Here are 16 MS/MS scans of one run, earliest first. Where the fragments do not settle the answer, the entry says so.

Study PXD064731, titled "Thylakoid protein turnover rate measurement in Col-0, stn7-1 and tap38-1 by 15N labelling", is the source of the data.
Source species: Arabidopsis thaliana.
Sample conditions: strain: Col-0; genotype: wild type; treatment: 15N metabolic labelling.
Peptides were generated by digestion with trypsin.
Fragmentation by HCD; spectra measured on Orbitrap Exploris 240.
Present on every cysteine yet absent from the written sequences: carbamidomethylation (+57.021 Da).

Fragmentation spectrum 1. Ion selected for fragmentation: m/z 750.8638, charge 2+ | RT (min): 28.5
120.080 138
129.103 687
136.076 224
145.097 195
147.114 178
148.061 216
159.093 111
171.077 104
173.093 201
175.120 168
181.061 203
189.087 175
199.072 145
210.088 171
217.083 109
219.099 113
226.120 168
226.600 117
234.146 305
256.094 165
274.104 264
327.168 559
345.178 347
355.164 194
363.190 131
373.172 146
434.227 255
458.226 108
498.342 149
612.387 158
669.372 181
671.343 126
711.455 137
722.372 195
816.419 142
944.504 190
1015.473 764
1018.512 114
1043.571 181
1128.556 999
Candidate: ESGVIN[Ammonia-loss]EQNLAESK - 0.25; alternatively ESGVIN[Ammonia-loss]EQNIAESK - 0.25; alternatively ESGVINEQN[Ammonia-loss]LAESK - 0.25
Labelled peaks under the best match:
* 1128.556 = y10+
* 1015.473 = y9+
* 129.103 = y1-H2O+
* 345.178 = y3-H2O+
* 234.146 = y2+
* 274.104 = b3+
* 434.227 = y4+
* 355.164 = b4-H2O+
* 147.114 = y1+
* 189.087 = a2+
* 256.094 = b3-H2O+
* 373.172 = b4+
* 199.072 = b2-H2O+
* 363.190 = y3+
* 217.083 = b2+

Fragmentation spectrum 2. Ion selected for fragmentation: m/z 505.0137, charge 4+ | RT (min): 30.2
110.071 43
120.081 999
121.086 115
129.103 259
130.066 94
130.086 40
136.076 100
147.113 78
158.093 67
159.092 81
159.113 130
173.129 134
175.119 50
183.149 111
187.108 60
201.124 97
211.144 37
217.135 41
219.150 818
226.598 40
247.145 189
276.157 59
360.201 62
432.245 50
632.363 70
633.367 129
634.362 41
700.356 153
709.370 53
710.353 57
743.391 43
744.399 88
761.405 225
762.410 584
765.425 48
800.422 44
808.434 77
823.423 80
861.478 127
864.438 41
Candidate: unassigned

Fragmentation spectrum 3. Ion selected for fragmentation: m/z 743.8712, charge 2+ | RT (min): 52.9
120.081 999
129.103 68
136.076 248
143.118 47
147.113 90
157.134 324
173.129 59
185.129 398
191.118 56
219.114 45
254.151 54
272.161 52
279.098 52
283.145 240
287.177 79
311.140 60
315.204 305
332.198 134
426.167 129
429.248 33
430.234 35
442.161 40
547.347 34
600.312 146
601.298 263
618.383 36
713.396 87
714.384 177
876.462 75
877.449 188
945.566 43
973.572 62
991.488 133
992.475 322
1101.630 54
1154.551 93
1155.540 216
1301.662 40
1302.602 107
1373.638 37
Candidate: LAFYDYIGN[Deamidated]NPAK - 0.50; alternatively LAFYDYIGNN[Deamidated]PAK - 0.40
Source protein: Photosystem II CP47 reaction center protein (psbB, P56777)
Labelled peaks under the best match:
* 120.081 = imm. F
* 185.129 = b2+
* 157.134 = a2+
* 992.475 = y9+
* 315.204 = y3+
* 601.298 = y6+
* 136.076 = imm. Y
* 283.145 = FY-CO internal
* 1155.540 = y10+
* 877.449 = y8+
* 714.384 = y7+
* 332.198 = b3+
* 426.167 = FYD internal
* 1302.602 = y11+
* 147.113 = y1+
* 129.103 = y1-H2O+
* 311.140 = FY internal
* 191.118 = AF-CO internal
* 279.098 = YD internal
* 219.114 = AF internal
* 442.161 = YDY internal
* 1373.638 = y12+
* 429.248 = y4+

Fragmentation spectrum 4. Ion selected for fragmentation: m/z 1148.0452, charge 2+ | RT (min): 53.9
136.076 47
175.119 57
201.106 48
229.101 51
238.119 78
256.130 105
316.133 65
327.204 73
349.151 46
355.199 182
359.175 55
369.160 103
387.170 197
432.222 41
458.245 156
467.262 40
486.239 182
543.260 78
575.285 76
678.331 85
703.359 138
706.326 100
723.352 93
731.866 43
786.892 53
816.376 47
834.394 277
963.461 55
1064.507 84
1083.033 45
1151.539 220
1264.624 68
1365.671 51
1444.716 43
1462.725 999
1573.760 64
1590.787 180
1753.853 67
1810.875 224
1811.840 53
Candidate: unassigned

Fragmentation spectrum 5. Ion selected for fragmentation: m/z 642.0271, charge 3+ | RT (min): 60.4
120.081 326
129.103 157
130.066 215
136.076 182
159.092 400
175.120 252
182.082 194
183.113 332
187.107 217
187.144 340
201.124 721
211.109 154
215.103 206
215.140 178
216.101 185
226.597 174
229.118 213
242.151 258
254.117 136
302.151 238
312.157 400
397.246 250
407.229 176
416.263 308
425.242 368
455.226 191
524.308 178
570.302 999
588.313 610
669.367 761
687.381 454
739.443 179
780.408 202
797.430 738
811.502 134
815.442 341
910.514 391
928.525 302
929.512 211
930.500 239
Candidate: EVTIVNTGTVLQVGD[Dehydrated]GIAR - 0.35
Labelled peaks:
* 570.302 = y6+
* 669.367 = y7+
* 797.430 = y8+
* 201.124 = a2+
* 312.157 = b3-H2O+
* 910.514 = y9+
* 425.242 = b4-H2O+
* 187.144 = TI-CO internal
* 416.263 = y4+
* 242.151 = LQ internal
* 175.120 = y1+
* 229.118 = b2+
* 780.408 = y8-NH3+
* 216.101 = NT internal
* 524.308 = b5-H2O+
* 215.140 = TI internal
* 211.109 = b2-H2O+

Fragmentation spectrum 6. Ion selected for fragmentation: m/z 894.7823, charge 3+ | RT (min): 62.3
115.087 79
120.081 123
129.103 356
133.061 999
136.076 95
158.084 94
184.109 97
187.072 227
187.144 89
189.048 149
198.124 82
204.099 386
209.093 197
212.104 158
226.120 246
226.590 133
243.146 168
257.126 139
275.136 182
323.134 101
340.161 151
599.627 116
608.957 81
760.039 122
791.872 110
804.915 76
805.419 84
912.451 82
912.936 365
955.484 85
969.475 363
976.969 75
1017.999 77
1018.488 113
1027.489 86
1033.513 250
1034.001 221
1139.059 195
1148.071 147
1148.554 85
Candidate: NKPGVYTKVCN[Deamidated]YVNWIQQTIAAN - 0.45; alternatively NKPGVYTKVCNYVN[Deamidated]WIQQTIAAN - 0.35
Labelled peaks under the best match:
* 133.061 = y1+
* 204.099 = y2+
* 912.936 = b15++
* 969.475 = b16++
* 1033.513 = b17++
* 226.120 = b2-NH3+
* 187.072 = y2-NH3+
* 1139.059 = b19-H2O++
* 275.136 = y3+
* 243.146 = b2+
* 1148.071 = b19++
* 257.126 = y3-H2O+
* 136.076 = imm. Y

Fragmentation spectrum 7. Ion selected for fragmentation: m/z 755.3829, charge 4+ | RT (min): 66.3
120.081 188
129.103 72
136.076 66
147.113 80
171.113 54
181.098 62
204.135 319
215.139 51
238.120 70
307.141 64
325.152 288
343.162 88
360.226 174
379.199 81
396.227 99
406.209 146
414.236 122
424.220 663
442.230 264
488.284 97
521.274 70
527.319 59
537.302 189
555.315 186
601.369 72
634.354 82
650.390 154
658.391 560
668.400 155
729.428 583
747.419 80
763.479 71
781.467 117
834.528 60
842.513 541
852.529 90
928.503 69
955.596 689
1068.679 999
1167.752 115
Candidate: LSHVGPGVLSMANAGPNTNGSQFFICTIK as its M+1 isotope - 0.25; alternatively LSHVGPGVLSMANAGPNTN[Deamidated]GSQFFICTIK - 0.20; alternatively LSHVGPGVLSMAN[Deamidated]AGPNTNGSQFFICTIK - 0.05
Labelled peaks under the best match:
* 120.081 = imm. F
* 634.354 = y5+
* 147.113 = y1+
* 747.419 = b8+
* 129.103 = y1-H2O+
* 521.274 = y4+
* 928.503 = y7+

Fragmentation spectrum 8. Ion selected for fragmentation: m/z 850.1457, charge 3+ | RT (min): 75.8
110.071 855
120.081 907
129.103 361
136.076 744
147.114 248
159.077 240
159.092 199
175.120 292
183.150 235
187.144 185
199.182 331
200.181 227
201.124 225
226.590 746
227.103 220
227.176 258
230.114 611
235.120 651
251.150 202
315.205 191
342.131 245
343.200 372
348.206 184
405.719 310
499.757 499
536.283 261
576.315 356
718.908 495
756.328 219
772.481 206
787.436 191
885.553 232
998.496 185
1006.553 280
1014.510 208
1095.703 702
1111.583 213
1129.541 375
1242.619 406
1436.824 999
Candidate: STPHIPEVHIPEDPILQLVSGLR as its M+1 isotope - 0.90
Explained intensity: 40%
Cleavages seen: 7 of 22
Source protein: Reticulon-like protein B4 (RTNLB4, Q9FFS0)
Labelled peaks:
* 1436.824 = y13+
* 110.071 = imm. H
* 1095.703 = y10+
* 499.757 = b9++
* 718.908 = y13++
* 576.315 = PEVHI internal
* 175.120 = y1+
* 1006.553 = y18++
* 536.283 = b5+
* 342.131 = PED internal
* 885.553 = y8+
* 1111.583 = b10+
* 772.481 = y7+
* 998.496 = b9+
* 348.206 = PHI internal

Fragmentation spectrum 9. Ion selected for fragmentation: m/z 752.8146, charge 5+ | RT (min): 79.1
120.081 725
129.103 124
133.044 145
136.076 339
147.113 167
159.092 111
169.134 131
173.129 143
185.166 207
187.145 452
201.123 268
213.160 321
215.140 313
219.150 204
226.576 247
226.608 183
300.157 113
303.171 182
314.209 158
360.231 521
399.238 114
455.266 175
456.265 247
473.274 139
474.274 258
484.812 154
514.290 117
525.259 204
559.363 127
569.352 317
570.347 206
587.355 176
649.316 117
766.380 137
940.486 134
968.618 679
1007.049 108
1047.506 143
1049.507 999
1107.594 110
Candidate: TLVEAVAENCPNAFIHIISNPVNSTVPIAAEVLKK as its M+1 isotope - 0.45
Labelled peaks:
* 120.081 = imm. F
* 968.618 = y9+
* 187.145 = a2+
* 215.140 = b2+
* 147.113 = y1+
* 314.209 = b3+
* 484.812 = y9++
* 133.044 = imm. C(cam)
* 129.103 = y1-H2O+
* 514.290 = b5+
* 300.157 = VEA internal

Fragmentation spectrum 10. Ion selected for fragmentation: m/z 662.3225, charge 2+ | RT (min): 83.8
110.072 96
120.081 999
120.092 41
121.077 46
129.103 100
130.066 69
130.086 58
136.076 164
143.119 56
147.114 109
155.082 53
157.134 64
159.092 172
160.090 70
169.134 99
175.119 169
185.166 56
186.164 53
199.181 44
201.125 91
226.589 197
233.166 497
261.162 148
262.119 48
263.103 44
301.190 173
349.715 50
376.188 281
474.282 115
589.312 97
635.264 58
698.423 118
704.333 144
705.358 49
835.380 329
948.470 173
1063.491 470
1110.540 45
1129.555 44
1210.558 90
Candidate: LFDIMDDWLR - 0.99
Explained intensity: 64%
Cleavages seen: 8 of 9
Source protein: Photosystem II D2 protein (psbD, P56761)
Termini: one end was not made by the enzyme
Labelled peaks:
* 120.081 = imm. F
* 233.166 = a2+
* 1063.491 = y8+
* 835.380 = y6+
* 376.188 = b3+
* 948.470 = y7+
* 159.092 = imm. W
* 175.119 = y1+
* 261.162 = b2+
* 704.333 = y5+
* 474.282 = y3+
* 589.312 = y4+
* 1210.558 = y9+
* 263.103 = FD internal

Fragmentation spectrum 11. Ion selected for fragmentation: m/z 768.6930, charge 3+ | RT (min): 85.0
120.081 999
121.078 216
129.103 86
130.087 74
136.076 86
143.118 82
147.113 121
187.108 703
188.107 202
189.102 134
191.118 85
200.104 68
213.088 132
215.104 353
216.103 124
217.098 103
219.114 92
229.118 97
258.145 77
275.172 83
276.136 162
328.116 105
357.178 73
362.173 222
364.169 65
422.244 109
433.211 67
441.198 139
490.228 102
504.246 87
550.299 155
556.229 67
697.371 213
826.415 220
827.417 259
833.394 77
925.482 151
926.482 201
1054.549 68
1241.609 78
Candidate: DVFAGIDPDLDAQVEFGAFQK + a sodium ion in place of a proton (+21.982 Da) (site open) - 0.90
Source protein: Photosystem II CP47 reaction center protein (psbB, P56777)
Labelled peaks:
* 120.081 = imm. F
* 187.108 = a2+
* 215.104 = b2+
* 362.173 = b3+
* 826.415 = y7+
* 697.371 = y6+
* 276.136 = FQ internal
* 550.299 = y5+
* 925.482 = y8+
* 213.088 = DP internal
* 147.113 = y1+
* 422.244 = y3+
* 490.228 = b5+
* 229.118 = ID internal
* 219.114 = FA internal
* 504.246 = QVEF internal
* 129.103 = y1-H2O+
* 191.118 = FA-CO internal
* 275.172 = y2+
* 258.145 = y2-NH3+
* 130.087 = y1-NH3+
* 357.178 = QVE internal
* 200.104 = AQ internal
* 433.211 = b4+

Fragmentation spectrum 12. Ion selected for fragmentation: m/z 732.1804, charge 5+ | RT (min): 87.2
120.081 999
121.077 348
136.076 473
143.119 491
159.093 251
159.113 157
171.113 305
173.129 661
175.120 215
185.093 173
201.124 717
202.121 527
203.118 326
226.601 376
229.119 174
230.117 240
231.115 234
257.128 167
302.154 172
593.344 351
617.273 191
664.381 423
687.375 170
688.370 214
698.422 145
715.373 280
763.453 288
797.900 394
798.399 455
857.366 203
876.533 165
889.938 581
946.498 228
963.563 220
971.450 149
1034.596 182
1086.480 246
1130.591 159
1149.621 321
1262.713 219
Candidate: AVMLADMAHISGLVAANVIPSPFDYADVVTTTTHK as its M+1 isotope - 0.55; alternatively AVMLADMAHISGLVAAN[Deamidated]VIPSPFDYADVVTTTTHK - 0.05
Labelled peaks under the best match:
* 120.081 = imm. F
* 889.938 = y16++
* 143.119 = a2+
* 136.076 = imm. Y
* 798.399 = y14++ iso1
* 797.900 = y14++
* 171.113 = b2+
* 946.498 = y17++
* 688.370 = y6+
* 302.154 = b3+
* 257.128 = AAN internal

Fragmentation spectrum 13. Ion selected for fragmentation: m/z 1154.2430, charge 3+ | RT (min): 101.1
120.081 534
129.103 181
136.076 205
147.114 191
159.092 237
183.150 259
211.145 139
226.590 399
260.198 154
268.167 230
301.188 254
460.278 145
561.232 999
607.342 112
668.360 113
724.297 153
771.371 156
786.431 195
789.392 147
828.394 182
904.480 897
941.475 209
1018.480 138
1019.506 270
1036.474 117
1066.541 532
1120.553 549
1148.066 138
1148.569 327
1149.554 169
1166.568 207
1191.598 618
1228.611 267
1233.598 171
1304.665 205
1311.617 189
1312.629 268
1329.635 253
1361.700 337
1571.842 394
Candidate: GNGPLGEAEDLLYPGGSFDPLGLATDPEAFAELK - 0.90
Explained intensity: 78%
Cleavages seen: 13 of 33
Termini: one end was not made by the enzyme
Labelled peaks:
* 561.232 = PGGSFD internal
* 904.480 = y8+
* 1191.598 = y11+
* 1120.553 = y10+
* 120.081 = imm. F
* 1066.541 = y21++
* 1571.842 = y15+
* 1361.700 = y13+
* 1148.569 = parent-NH3+++
* 1019.506 = y9+
* 1312.629 = b13-NH3+
* 183.150 = PL-CO internal
* 1329.635 = b13+
* 268.167 = GPL internal
* 1166.568 = b12+
* 1304.665 = y12+
* 136.076 = imm. Y
* 786.431 = y15++
* 147.114 = y1+
* 1311.617 = b13-H2O+
* 129.103 = y1-H2O+
* 1149.554 = b12-NH3+
* 260.198 = y2+
* 460.278 = y4+
* 211.145 = PL internal
* 1148.066 = y22++
* 1036.474 = b11-NH3+
* 607.342 = y5+

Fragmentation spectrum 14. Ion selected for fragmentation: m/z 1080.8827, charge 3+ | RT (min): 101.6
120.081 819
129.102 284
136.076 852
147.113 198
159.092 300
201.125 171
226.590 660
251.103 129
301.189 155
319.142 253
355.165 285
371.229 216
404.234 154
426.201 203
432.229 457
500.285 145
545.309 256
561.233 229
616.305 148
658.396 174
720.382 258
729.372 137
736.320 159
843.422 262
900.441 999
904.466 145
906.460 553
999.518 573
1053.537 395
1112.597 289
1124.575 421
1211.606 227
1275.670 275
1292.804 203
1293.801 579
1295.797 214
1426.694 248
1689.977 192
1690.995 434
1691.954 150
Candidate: GFNLILSGEFDSLPEQAFYLVGNIDEAT[Dehydrated]AK - 0.35; alternatively GFNLILSGEFDSLPEQAFYLVGNID[Dehydrated]EATAK - 0.05
Labelled peaks under the best match:
* 900.441 = y9+
* 136.076 = imm. Y
* 120.081 = imm. F
* 999.518 = y10+
* 432.229 = b4+
* 1112.597 = y11+
* 355.165 = PEQ internal
* 129.102 = y1-H2O+
* 1275.670 = y12+
* 843.422 = y8+
* 545.309 = b5+
* 319.142 = b3+
* 1211.606 = y22-NH3++
* 371.229 = ILSG internal
* 426.201 = PEQA internal
* 147.113 = y1+
* 658.396 = b6+
* 201.125 = y2-NH3+
* 301.189 = y3+
* 404.234 = a4+
* 616.305 = y6+
* 729.372 = y7+

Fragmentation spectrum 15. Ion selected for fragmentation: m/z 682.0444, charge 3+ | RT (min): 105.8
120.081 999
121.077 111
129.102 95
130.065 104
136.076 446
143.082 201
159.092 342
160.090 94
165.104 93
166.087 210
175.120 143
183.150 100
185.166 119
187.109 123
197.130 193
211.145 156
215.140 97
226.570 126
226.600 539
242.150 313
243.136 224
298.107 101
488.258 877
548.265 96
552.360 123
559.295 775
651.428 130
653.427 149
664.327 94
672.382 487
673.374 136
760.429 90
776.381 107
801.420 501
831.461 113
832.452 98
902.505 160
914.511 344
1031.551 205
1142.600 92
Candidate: AAVLEYLAAEVLELAGNAAR - 0.99
Explained intensity: 53%
Cleavages seen: 12 of 19
Termini: one end was not made by the enzyme
Labelled peaks:
* 488.258 = y5+
* 559.295 = y6+
* 801.420 = y8+
* 672.382 = y7+
* 136.076 = imm. Y
* 914.511 = y9+
* 242.150 = b3+
* 243.136 = LE internal
* 1031.551 = b10+
* 143.082 = b2+
* 902.505 = b9+
* 175.120 = y1+
* 831.461 = b8+
* 215.140 = LE-CO internal
* 1142.600 = y11+
* 760.429 = b7+

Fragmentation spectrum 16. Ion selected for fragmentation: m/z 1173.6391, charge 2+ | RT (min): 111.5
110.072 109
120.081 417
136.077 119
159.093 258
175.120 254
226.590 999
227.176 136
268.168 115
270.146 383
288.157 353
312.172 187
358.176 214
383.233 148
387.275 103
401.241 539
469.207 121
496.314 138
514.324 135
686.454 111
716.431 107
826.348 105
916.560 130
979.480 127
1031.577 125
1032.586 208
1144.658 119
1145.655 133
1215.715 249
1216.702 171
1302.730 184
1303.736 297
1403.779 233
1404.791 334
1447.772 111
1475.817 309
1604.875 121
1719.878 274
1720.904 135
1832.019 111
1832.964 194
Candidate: SSILILDEATSALDSLSELLVR as its M+1 isotope - 0.99
Explained intensity: 48%
Cleavages seen: 12 of 21
Labelled peaks:
* 401.241 = b4+
* 270.146 = b3-H2O+
* 288.157 = b3+
* 1404.791 = y13+ iso1
* 1303.736 = y12+ iso1
* 175.120 = y1+
* 1215.715 = y11+
* 1403.779 = y13+
* 1032.586 = y9+ iso1
* 1302.730 = y12+
* 383.233 = b4-H2O+
* 496.314 = b5-H2O+
* 514.324 = b5+
* 1145.655 = y10+ iso1
* 916.560 = y8+
* 1031.577 = y9+
* 1144.658 = y10+
* 716.431 = y6+
* 387.275 = y3+